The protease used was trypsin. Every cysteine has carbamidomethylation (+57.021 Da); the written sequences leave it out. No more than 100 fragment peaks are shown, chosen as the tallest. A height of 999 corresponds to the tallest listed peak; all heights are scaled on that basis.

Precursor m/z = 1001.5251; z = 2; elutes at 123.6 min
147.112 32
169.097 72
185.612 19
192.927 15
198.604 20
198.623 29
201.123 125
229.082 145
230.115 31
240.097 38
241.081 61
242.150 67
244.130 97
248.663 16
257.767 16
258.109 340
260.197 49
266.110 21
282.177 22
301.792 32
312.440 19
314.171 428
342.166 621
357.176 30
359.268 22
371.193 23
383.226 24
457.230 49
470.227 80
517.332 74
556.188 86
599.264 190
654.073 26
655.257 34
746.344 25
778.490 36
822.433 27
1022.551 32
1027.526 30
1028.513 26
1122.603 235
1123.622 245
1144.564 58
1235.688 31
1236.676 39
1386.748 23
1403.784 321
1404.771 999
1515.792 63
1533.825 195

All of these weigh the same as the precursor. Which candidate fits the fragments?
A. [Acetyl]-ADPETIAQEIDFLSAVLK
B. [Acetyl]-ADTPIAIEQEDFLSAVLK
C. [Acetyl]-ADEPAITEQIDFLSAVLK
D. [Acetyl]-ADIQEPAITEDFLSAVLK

D
Totals of matched b and y ions: 5 for A, 5 for B, 5 for C and 11 for D.

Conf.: 0.99
Ions assigned: {"147.112": "y1", "169.097": "int PA", "201.123": "int LS", "229.082": "b2", "230.115": "int QE-CO", "240.097": "int QE-H2O", "242.150": "int IQ", "258.109": "int QE", "260.197": "y2", "314.171": "a3", "342.166": "b3", "357.176": "int DIQ", "359.268": "y3", "371.193": "int IQE", "383.226": "int PAIT", "470.227": "b4", "517.332": "y5", "599.264": "b5", "822.433": "y15-NH3²⁺", "1122.603": "y10", "1235.688": "y11", "1386.748": "y13-NH3", "1403.784": "y13", "1515.792": "y14-NH3"}